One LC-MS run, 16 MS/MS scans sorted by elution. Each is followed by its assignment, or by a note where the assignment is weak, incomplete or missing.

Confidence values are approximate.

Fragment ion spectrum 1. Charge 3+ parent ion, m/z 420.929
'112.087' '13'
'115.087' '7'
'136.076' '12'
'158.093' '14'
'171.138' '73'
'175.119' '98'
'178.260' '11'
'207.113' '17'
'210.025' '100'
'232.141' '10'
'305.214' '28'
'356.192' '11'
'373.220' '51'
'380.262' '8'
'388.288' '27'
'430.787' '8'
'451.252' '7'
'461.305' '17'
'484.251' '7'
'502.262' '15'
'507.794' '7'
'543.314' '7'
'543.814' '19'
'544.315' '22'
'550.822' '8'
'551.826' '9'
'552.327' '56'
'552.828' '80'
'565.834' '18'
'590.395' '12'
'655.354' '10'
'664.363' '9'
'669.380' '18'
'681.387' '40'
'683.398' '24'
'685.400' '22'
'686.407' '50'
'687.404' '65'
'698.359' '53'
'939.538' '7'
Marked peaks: y1 at 175.119, y3 at 373.220, y4 at 502.262, b4^2 at 380.262, y1-NH3 at 158.093, y3-NH3 at 356.192, y4-H2O at 484.251, y6-NH3 at 698.359, y7-NH3^2 at 565.834, imm R-NH3 at 112.087, cleaved tag at 305.214
Suggested sequence: LK(tmtpro)GREPTR
Reliability: 0.70
Not ruled out: something else, probability 0.30
Measured neutral mass: 1259.765 Da

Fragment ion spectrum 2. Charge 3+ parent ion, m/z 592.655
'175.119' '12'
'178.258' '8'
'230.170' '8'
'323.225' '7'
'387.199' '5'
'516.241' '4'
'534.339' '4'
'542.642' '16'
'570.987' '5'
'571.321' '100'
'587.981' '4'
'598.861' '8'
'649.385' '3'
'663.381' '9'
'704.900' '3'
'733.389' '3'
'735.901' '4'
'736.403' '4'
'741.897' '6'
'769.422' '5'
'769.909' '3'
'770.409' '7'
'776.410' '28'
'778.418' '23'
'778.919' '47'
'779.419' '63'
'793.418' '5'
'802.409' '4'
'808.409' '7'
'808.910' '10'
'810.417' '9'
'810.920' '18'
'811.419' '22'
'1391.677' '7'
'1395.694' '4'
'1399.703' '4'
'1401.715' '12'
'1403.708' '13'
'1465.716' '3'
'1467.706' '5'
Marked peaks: y1 at 175.119, b5^2 at 534.339, b6^2 at 598.861, b7^2 at 663.381, y3-CH4SO at 387.199, y4-CH4SO at 516.241, prec-CH4SO^3 at 571.321
Suggested sequence: (tmtpro)-GTTAK(tmtpro)EEM(ox)ER
Reliability: 0.75
Not ruled out: something else, probability 0.25
Measured neutral mass: 1774.943 Da

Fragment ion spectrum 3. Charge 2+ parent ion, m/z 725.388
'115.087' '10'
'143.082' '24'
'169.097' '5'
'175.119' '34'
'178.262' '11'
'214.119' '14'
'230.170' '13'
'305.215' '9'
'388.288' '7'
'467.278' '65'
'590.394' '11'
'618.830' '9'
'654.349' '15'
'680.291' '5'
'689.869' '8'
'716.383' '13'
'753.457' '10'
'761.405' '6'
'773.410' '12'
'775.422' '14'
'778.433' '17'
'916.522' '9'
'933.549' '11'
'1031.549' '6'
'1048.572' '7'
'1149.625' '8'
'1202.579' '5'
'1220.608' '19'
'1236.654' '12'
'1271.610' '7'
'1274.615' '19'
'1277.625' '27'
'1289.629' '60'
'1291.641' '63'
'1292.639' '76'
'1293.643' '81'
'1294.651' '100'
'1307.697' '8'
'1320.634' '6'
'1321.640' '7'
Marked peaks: y1 at 175.119, y4 at 933.549, y5 at 1048.572, y6 at 1149.625, y7 at 1236.654, y7^2 at 618.830, y8 at 1307.697, y8^2 at 654.349, y9^2 at 689.869, b2 at 143.082, b3 at 214.119, b7 at 680.291, y2-NH3 at 590.394, y3-NH3 at 753.457, y4-NH3 at 916.522, y5-NH3 at 1031.549, a2 at 115.087, prec-H2O^2 at 716.383, cleaved tag at 305.215
Suggested sequence: AAASTDYYK(tmtpro)R
Reliability: 0.99
Not ruled out: none
PTMs: a TMTpro tag on K9
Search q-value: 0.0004
Measured neutral mass: 1448.761 Da

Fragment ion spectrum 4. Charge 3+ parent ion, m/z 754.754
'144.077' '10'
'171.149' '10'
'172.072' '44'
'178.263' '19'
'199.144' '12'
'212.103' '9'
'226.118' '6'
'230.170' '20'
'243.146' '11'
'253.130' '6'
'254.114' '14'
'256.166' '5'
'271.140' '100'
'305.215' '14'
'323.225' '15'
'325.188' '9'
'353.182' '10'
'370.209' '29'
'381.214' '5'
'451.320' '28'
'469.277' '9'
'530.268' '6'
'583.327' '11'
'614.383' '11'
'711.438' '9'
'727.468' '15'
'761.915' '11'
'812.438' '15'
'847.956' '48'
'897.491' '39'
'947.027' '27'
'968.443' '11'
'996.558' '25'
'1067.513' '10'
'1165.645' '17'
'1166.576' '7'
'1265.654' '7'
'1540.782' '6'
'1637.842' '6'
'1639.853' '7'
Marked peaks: y1 at 451.320, y2 at 614.383, y3 at 727.468, y7 at 1165.645, y7^2 at 583.327, y10^2 at 761.915, y11^2 at 812.438, y12^2 at 847.956, y13^2 at 897.491, y14^2 at 947.027, y15^2 at 996.558, b2 at 172.072, b3 at 271.140, b4 at 370.209, b5 at 469.277, b3-H2O at 253.130, b3-NH3 at 254.114, b4-NH3 at 353.182, a2 at 144.077, a3 at 243.146, int(VV-CO) at 171.149, int(VV) at 199.144, int(GVV) at 256.166, cleaved tag at 305.215
Suggested sequence: NGVVVVATSNRPPEDLYK(tmtpro)
Reliability: 0.99
Not ruled out: none
PTMs: a TMTpro tag on K18
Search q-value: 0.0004
Measured neutral mass: 2261.240 Da

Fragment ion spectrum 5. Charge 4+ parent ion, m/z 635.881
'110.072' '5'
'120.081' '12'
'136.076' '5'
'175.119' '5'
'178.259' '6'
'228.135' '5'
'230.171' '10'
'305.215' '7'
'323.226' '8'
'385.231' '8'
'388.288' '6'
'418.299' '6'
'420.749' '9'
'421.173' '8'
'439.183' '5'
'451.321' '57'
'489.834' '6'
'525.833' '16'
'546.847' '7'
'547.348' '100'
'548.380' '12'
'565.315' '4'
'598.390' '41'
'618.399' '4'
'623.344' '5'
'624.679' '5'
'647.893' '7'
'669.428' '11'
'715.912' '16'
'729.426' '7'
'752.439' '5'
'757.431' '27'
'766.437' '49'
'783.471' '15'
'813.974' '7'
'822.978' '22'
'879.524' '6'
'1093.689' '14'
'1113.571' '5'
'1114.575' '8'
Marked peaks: y1 at 451.321, y2 at 598.390, y3 at 669.428, y4 at 783.471, b1 at 418.299, b4^2 at 489.834, b5 at 1093.689, b5^2 at 547.348, b8^2 at 715.912, b9^2 at 766.437, b10^2 at 822.978, b11^2 at 879.524, y7-H2O^2 at 546.847, b9-H2O^2 at 757.431, b10-H2O^2 at 813.974, int(LN) at 228.135, int(PE(-h2o)ET) at 439.183, imm F at 120.081, cleaved tag at 305.215
Suggested sequence: (tmtpro)-LK(tmtpro)GADPE(-h2o)ETILNAFK(tmtpro)
Reliability: 0.45
Not ruled out: (tmtpro)-LK(tmtpro)GADPEE(-h2o)TILNAFK(tmtpro), probability 0.40; something else, probability 0.15
Localization is not certain.
Measured neutral mass: 2539.495 Da

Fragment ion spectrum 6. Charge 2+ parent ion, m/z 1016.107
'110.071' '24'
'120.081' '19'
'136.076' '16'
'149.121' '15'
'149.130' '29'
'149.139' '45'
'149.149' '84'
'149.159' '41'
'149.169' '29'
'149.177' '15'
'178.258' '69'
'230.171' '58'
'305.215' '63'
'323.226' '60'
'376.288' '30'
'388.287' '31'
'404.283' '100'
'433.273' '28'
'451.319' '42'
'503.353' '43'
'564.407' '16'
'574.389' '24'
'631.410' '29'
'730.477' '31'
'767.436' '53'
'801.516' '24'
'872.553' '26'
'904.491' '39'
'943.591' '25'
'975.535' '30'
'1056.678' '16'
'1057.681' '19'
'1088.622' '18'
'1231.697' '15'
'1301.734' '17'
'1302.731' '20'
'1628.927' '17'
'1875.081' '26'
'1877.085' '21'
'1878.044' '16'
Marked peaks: y3 at 767.436, y4 at 904.491, y5 at 975.535, y6 at 1088.622, y9 at 1301.734, b1 at 404.283, b2 at 503.353, b3 at 574.389, b4 at 631.410, b5 at 730.477, b6 at 801.516, b7 at 872.553, b8 at 943.591, b9 at 1056.678, a1 at 376.288, imm H at 110.071, imm Y at 136.076, cleaved tag at 305.215, b9 isotope at 1057.681, y9 isotope at 1302.731
Suggested sequence: (tmtpro)-VVAGVAAALAHK(tmtpro)YH(ox)
Reliability: 0.50
Not ruled out: (tmtpro)-VVAGVAAALAH(ox)K(tmtpro)YH, probability 0.20; something else, probability 0.30
Localization is not certain.
Measured neutral mass: 2030.199 Da

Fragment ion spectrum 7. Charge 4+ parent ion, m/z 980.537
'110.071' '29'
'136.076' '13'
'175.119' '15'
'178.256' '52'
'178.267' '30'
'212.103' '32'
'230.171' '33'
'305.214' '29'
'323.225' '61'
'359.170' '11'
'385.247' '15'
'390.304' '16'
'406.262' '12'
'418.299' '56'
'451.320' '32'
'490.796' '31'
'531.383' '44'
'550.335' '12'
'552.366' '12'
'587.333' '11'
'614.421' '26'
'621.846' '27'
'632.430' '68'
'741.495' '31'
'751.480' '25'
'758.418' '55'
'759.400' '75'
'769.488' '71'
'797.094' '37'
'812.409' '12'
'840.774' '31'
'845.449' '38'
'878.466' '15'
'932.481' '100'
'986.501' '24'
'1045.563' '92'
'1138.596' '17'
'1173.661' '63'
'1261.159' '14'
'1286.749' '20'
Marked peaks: y1 at 175.119, y7 at 758.418, y8 at 845.449, y9 at 932.481, y10 at 1045.563, b1 at 418.299, b2 at 531.383, b3 at 632.430, b4 at 769.488, b4^2 at 385.247, b6^2 at 490.796, b8^2 at 621.846, y3-NH3 at 359.170, b3-H2O at 614.421, b4-H2O at 751.480, a1 at 390.304, a4 at 741.495, int(PN) at 212.103, imm H at 110.071, cleaved tag at 305.214
Suggested sequence: (tmtpro)-IITHPNFN(deam)GNTLDNDIMLIK(tmtpro)LSSPATLNSR
Reliability: 0.85
Not ruled out: something else, probability 0.15
PTMs: a TMTpro tag on the N-terminus, deamidation on N8 and a TMTpro tag on K20
Measured neutral mass: 3918.119 Da

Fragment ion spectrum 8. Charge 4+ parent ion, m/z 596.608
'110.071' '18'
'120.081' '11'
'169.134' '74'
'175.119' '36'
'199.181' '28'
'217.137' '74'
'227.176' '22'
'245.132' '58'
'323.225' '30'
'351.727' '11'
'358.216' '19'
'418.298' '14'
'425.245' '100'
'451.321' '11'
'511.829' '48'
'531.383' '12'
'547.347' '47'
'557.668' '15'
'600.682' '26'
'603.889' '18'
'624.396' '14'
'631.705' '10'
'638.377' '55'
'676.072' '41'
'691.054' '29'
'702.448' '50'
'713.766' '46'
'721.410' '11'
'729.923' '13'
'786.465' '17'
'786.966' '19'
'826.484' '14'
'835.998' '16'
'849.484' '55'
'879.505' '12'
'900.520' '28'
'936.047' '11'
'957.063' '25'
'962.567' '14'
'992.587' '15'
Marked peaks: y1 at 175.119, y10^2 at 729.923, y11^2 at 786.465, y12^2 at 835.998, y12^3 at 557.668, y13^2 at 900.520, y13^3 at 600.682, y14^2 at 957.063, y14^3 at 638.377, y15^3 at 676.072, y16^3 at 713.766, b2 at 245.132, b3 at 358.216, y10-NH3^2 at 721.410, a2 at 217.137, int(LL-CO) at 199.181, int(LL) at 227.176, y11^2 isotope at 786.966
Suggested sequence: LMLLLEVISGERLPK(tmtpro)PDR
Reliability: 0.90
Not ruled out: none
PTMs: a TMTpro tag on K15
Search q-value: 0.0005
Measured neutral mass: 2382.403 Da

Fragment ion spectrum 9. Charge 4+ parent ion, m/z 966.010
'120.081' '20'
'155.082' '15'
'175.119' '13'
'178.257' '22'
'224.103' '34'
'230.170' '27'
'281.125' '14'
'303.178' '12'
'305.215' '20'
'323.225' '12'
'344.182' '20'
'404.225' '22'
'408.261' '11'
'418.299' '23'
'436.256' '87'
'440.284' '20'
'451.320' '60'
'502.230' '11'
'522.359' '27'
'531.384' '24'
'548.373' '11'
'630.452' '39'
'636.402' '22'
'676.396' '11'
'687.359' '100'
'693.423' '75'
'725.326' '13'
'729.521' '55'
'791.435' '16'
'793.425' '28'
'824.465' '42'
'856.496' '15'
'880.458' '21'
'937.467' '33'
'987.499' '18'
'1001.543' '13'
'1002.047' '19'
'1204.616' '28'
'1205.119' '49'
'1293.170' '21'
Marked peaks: y1 at 451.320, y2 at 522.359, y3 at 636.402, y4 at 693.423, y5 at 824.465, b1 at 418.299, b2 at 531.384, b3 at 630.452, b4 at 729.521, b13^2 at 1001.543, b17^2 at 1204.616, y4-NH3 at 676.396, y5-NH3^2 at 404.225, imm F at 120.081, cleaved tag at 305.215, b13^2 isotope at 1002.047, b17^2 isotope at 1205.119
Suggested sequence: (tmtpro)-LLVVYPW(ox)TQRYFDSFGDLSSASAIMGNAK(tmtpro)
Reliability: 0.30
Not ruled out: (tmtpro)-LLVVYP(ox)WTQRYFDSFGDLSSASAIMGNAK(tmtpro), probability 0.10; something else, probability 0.60
Localization is not certain.
Measured neutral mass: 3860.011 Da

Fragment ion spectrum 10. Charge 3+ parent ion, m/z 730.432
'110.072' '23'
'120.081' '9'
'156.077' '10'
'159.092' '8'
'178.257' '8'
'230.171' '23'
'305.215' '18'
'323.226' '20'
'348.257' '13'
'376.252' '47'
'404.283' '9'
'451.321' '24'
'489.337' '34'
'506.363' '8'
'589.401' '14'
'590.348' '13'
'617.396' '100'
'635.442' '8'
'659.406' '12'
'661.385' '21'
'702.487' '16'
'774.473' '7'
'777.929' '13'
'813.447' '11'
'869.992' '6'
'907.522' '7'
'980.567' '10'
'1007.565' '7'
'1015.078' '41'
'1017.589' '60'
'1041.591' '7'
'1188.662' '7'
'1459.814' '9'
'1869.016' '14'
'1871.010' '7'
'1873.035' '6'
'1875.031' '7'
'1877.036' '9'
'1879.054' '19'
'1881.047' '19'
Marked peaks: y1 at 451.321, y3 at 635.442, y7 at 1041.591, y8 at 1188.662, y11 at 1459.814, y14^2 at 907.522, b1 at 376.252, b2 at 489.337, b3 at 617.396, a1 at 348.257, a3 at 589.401, imm F at 120.081, cleaved tag at 305.215
Suggested sequence: (tmtpro)-ALQLGTLFSPAEALK(tmtpro) plus a sodium ion in place of a proton (+21.982 Da), site not determined
Reliability: 0.90
Not ruled out: none
Measured neutral mass: 2188.274 Da

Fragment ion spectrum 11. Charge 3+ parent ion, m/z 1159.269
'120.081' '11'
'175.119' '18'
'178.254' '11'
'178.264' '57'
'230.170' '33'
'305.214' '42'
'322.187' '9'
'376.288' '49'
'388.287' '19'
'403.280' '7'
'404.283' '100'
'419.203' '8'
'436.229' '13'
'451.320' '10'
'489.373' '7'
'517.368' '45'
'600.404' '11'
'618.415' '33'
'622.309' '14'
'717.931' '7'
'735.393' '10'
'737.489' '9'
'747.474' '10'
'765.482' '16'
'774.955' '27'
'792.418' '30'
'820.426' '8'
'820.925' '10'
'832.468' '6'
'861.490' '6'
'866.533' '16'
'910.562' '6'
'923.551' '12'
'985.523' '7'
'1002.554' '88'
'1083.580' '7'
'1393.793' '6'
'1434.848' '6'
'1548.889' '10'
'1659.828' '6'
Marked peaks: y1 at 175.119, y2 at 322.187, y3 at 436.229, y4 at 622.309, y5 at 735.393, y6 at 792.418, y8 at 1002.554, y9 at 1434.848, y9^2 at 717.931, y10 at 1548.889, y10^2 at 774.955, y11^2 at 832.468, b1 at 404.283, b2 at 517.368, b3 at 618.415, b4 at 765.482, b5 at 866.533, b6 at 923.551, b7 at 1083.580, y3-NH3 at 419.203, y8-NH3 at 985.523, b3-H2O at 600.404, b4-H2O at 747.474, a1 at 376.288, a2 at 489.373, a4 at 737.489, imm F at 120.081, cleaved tag at 305.214
Suggested sequence: (tmtpro)-VITFTGC(cam)MGETYFDNK(tmtpro)PIGLWNFR isolated at M+1
Reliability: 0.99
Not ruled out: none
PTMs: a TMTpro tag on the N-terminus, carbamidomethylation on C7 and a TMTpro tag on K16
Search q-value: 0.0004
Measured neutral mass: 3474.785 Da (M+1 peak)

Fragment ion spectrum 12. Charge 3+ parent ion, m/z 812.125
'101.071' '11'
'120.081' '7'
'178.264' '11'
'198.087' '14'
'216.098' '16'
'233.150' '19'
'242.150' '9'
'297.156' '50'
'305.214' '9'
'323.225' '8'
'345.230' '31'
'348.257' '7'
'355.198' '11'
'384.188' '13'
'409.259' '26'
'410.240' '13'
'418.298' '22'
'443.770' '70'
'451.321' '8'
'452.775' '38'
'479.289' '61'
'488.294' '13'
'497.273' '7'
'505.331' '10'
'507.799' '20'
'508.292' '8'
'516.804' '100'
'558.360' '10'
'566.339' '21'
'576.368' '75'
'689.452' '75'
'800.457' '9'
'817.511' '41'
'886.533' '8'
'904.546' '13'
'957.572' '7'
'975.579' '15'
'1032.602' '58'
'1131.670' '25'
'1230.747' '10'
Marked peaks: y2 at 233.150, y8 at 800.457, b1 at 418.298, b2 at 505.331, b3 at 576.368, b4 at 689.452, b5 at 817.511, b6 at 904.546, b7 at 975.579, b8 at 1032.602, b9 at 1131.670, b10 at 1230.747, b3-H2O at 558.360, b6-H2O at 886.533, b7-H2O at 957.572, int(QS-H2O) at 198.087, int(QS) at 216.098, int(LQ) at 242.150, int(PAQ) at 297.156, int(SPAQ) at 384.188, int(PAQL) at 410.240, imm Q at 101.071, cleaved tag at 305.214
Suggested sequence: (tmtpro)-ISALQSAGVVVSMSPAQLGTTI
Reliability: 0.99
Not ruled out: none
PTMs: a TMTpro tag on the N-terminus
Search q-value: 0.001
Measured neutral mass: 2433.353 Da

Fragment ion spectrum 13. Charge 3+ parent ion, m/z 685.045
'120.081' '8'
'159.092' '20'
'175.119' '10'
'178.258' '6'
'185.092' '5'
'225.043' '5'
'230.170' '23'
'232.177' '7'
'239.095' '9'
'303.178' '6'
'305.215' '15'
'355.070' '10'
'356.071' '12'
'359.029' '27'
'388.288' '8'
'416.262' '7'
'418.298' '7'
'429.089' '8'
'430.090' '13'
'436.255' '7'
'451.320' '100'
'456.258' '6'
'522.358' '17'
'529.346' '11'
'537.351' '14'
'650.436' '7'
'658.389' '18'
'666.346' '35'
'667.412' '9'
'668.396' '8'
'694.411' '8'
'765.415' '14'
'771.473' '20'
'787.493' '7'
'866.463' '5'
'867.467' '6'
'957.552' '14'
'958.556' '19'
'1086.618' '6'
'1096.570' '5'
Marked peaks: y1 at 175.119, y2 at 303.178, y3 at 416.262, y4 at 529.346, y5 at 658.389, y6 at 771.473, y7 at 957.552, b1 at 436.255, b3 at 666.346, b4 at 765.415, b5 at 866.463, imm W at 159.092, cleaved tag at 305.215, b5 isotope at 867.467, y7 isotope at 958.556
Suggested sequence: (tmtpro)-MTEVTTQWLEILQR isolated at M+1
Reliability: 0.99
Not ruled out: none
PTMs: a TMTpro tag on the N-terminus
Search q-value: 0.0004
Measured neutral mass: 2052.113 Da (M+1 peak)

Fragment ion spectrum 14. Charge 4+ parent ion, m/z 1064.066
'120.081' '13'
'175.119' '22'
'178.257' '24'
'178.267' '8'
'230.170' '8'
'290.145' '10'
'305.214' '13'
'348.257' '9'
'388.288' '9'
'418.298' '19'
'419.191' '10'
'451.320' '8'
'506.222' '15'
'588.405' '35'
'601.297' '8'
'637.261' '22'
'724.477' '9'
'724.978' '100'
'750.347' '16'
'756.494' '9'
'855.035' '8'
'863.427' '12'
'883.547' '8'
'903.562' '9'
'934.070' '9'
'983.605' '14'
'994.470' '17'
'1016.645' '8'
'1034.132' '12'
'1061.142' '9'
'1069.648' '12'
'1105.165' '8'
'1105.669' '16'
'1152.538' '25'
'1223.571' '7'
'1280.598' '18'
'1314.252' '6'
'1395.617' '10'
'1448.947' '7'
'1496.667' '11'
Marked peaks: y1 at 175.119, y2 at 290.145, y3 at 419.191, y4 at 506.222, y5 at 637.261, y6 at 750.347, y7 at 863.427, y8 at 994.470, y10 at 1152.538, y11 at 1223.571, y12 at 1280.598, y13 at 1395.617, y14 at 1496.667, b1 at 418.298, b2 at 588.405, b4 at 756.494, b5 at 903.562, b6 at 1016.645, b7 at 1448.947, b7^2 at 724.978, b9^2 at 855.035, b10^2 at 883.547, b11^2 at 934.070, b12^2 at 983.605, b13^2 at 1034.132, b14^2 at 1069.648, b15^2 at 1105.165, b14-NH3^2 at 1061.142, b19-NH3^2 at 1314.252, imm F at 120.081, cleaved tag at 305.214, b15^2 isotope at 1105.669
Suggested sequence: (tmtpro)-LK(ac)PAFIK(tmtpro)PYGTVTAANSSFLTDGASAMLIMSEDR
Reliability: 0.90
Not ruled out: none
PTMs: a TMTpro tag on the N-terminus, acetylation on K2 and a TMTpro tag on K7
Measured neutral mass: 4252.235 Da

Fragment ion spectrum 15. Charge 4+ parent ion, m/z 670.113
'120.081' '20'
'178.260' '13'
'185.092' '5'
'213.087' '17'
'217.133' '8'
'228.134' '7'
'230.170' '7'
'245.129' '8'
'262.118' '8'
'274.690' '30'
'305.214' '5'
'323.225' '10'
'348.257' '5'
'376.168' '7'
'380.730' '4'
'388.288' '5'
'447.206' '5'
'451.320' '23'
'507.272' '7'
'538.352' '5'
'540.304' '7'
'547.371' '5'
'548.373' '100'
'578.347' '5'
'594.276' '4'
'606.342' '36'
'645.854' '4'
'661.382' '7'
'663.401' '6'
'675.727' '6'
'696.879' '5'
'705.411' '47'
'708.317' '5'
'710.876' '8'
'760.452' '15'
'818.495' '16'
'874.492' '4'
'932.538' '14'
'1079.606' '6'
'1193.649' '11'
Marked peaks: y1 at 451.320, y2 at 548.373, y2^2 at 274.690, y3 at 663.401, y4 at 760.452, y4^2 at 380.730, y5 at 874.492, b2 at 507.272, b3 at 606.342, b4 at 705.411, b5 at 818.495, b6 at 932.538, b7 at 1079.606, b8 at 1193.649, a3 at 578.347, int(PD-CO) at 185.092, int(PD) at 213.087, int(PF-CO) at 217.133, int(LN) at 228.134, int(PF) at 245.129, int(NF) at 262.118, imm F at 120.081, cleaved tag at 305.214
Suggested sequence: (tmtpro)-DSVVLNFNPFM(ox)AFNPDPK(tmtpro) isolated at M+1
Reliability: 0.85
Not ruled out: something else, probability 0.15
PTMs: a TMTpro tag on the N-terminus, oxidation on M11 and a TMTpro tag on K18
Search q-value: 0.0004
Measured neutral mass: 2676.423 Da (M+1 peak)

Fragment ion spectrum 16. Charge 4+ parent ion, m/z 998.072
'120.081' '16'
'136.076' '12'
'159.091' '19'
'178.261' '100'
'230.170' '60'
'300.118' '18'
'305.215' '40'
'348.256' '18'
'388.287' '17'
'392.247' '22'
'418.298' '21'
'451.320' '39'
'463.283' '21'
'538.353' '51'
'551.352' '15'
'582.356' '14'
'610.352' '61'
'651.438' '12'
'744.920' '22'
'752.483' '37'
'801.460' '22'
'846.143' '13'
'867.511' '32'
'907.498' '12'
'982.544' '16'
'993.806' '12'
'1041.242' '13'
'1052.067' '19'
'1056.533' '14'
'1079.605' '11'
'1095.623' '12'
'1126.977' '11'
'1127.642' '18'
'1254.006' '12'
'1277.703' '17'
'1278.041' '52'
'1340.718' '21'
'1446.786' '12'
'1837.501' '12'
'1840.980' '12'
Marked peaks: y1 at 451.320, y2 at 538.353, y3 at 651.438, y4 at 752.483, y5 at 867.511, y6 at 982.544, y7 at 1095.623, y10 at 1340.718, y23^3 at 1126.977, b1 at 392.247, b2 at 463.283, b3 at 610.352, b7 at 1056.533, b8^2 at 744.920, b9^2 at 801.460, b14^2 at 1052.067, b21^3 at 1041.242, a3 at 582.356, imm F at 120.081, cleaved tag at 305.215
Suggested sequence: (tmtpro)-SAFPFSDK(tmtpro)LGELSDK(tmtpro)IGSTIDDTISK(tmtpro) isolated at M+1
Reliability: 0.90
Not ruled out: none
PTMs: a TMTpro tag on the N-terminus, a TMTpro tag on K8, a TMTpro tag on K15 and a TMTpro tag on K26
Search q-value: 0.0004
Measured neutral mass: 3988.259 Da (M+1 peak)

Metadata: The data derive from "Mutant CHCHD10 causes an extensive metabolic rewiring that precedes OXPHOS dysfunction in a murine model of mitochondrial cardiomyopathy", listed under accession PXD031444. The biological source of the sample is Mus musculus. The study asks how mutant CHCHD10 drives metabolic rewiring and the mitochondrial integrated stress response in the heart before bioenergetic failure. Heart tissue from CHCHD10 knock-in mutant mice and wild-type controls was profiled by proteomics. The enzyme used for digestion was trypsin. Acquisition: HCD on Orbitrap Fusion Lumos.